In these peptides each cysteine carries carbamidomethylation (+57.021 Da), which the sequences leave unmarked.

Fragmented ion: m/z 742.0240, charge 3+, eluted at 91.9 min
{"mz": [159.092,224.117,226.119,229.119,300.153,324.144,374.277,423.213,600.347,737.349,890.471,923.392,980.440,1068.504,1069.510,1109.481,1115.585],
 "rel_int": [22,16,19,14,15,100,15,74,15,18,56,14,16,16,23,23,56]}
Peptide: WHVWQQDEPQSQWDKVK (prob. 0.90)
Monoisotopic mass: 2223.0498 Da; Mass error: +0.2 ppm; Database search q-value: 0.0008
Fragment assignments:
b2	324.144
b3	423.213
y7	890.471
y9	1115.585
b8	1109.481
W immonium	159.092
internal PQ	226.119
b5	737.349
b7	980.440
y3	374.277

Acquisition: Digestion protease: trypsin. Spectra were acquired on Q Exactive Plus.